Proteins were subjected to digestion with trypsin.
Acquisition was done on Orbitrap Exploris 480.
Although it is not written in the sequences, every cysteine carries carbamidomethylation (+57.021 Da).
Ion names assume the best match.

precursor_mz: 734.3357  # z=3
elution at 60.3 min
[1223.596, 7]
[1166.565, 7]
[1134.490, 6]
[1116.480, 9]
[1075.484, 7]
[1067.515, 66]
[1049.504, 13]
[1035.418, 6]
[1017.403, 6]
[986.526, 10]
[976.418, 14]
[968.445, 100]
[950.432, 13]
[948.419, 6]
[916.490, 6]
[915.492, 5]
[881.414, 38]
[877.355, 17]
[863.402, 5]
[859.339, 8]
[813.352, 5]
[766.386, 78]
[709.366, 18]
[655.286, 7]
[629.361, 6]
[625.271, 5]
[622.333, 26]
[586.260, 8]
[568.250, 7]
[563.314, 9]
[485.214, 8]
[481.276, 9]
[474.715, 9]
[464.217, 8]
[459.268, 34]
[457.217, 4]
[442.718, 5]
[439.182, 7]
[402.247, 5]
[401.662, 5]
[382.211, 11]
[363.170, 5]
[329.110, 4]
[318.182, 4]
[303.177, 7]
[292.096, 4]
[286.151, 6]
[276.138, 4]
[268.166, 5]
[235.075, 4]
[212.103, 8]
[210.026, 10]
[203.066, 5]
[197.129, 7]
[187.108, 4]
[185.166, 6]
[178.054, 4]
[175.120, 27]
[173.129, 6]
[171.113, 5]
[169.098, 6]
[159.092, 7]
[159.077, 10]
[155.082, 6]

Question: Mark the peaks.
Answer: 968.45 (y(9)) | 766.39 (y(7)) | 1067.52 (y(10)) | 881.41 (y(8)) | 459.27 (y(4)) | 175.12 (y(1)) | 622.33 (y(5)) | 709.37 (y(6)) | 1049.50 (y(10)-H2O) | 950.43 (y(9)-H2O) | 159.08 (b(2)) | 1116.48 (b(12)-H2O) | 586.26 (int PGGSWT) | 485.21 (int PGGSW) | 212.10 (int PGG) | 303.18 (y(2)) | 1223.60 (y(12)) | 159.09 (W immonium) | 286.15 (y(2)-NH3) | 1017.40 (b(11)-H2O) | 1035.42 (b(11)) | 155.08 (int PG) | 1134.49 (b(12)) | 169.10 (int VS-H2O) | 402.25 (y(3)) | 203.07 (int SD) | 625.27 (b(7)-H2O) | 813.35 (b(9)-H2O) | 863.40 (y(8)-H2O) | 187.11 (int VS) | 292.10 (int SM[Oxidation]G) | 235.08 (int SM[Oxidation])

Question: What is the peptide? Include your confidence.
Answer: GTPGGSWTSM[Oxidation]GVVSDGSYGVQR (99%)

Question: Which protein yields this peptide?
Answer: Malate dehydrogenase (CHLRE_02g145800v5, A0A2K3E3Q0), residues 286 to 307; it is shared, with other genes numbering 1.

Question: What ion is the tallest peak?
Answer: The signal at m/z 968.445 corresponds to y(9), namely the last 9 residues (SDGSYGVQR), charge 1+.

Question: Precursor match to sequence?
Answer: Since the calculated m/z is 734.3358, the error works out to -0.1 ppm.

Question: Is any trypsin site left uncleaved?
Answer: None were missed.